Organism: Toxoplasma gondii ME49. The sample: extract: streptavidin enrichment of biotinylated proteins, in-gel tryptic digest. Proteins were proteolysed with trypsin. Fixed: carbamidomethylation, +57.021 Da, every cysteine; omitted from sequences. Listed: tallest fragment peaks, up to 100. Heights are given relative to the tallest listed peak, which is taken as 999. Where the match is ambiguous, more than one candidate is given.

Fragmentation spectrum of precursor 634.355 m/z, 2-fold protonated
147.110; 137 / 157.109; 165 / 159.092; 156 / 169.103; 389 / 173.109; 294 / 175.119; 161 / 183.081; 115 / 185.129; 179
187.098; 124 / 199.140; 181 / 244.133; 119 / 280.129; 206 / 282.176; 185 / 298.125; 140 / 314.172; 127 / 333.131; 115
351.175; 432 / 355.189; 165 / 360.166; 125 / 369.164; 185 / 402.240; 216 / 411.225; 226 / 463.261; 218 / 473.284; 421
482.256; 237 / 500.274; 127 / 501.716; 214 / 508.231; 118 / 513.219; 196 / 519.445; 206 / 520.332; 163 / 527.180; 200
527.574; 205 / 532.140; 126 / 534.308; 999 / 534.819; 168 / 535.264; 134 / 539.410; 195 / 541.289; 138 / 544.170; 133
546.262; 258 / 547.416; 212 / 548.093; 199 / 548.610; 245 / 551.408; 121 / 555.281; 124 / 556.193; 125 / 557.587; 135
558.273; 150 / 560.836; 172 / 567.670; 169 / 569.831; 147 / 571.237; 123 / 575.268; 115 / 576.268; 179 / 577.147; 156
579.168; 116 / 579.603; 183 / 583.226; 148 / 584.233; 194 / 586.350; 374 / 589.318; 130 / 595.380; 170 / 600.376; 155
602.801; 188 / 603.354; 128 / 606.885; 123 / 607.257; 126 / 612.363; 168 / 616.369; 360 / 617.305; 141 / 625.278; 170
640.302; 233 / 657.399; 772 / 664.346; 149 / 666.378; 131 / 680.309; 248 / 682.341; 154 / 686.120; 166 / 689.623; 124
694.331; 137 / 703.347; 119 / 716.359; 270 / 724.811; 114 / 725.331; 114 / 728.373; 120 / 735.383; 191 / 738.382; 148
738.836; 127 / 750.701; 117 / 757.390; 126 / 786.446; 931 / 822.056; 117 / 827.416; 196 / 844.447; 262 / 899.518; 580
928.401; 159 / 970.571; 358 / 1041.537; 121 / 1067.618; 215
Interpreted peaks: {"y1": 175.119, "y3": 402.240, "y4": 473.284, "y6": 657.399, "y7": 786.446, "y8": 899.518, "y9": 970.571, "y10": 1067.618, "y10(2+)": 534.308, "y11(2+)": 569.831, "b5": 482.256, "b7": 682.341, "y1-18": 157.109, "y11-18(2+)": 560.836, "b3-18": 280.129, "int. ALE": 314.172, "int. PALE": 411.225}
Proposed sequence: EAPALEALALNR [firm]
Chemical formula: C55H94N16O18
Calculated mass: 1266.6932 Da
Matched intensity: 30%
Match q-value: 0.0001
Organism: Toxoplasma gondii
Measured neutral mass: 1266.695 Da
Order not shown by the fragments: L10-N11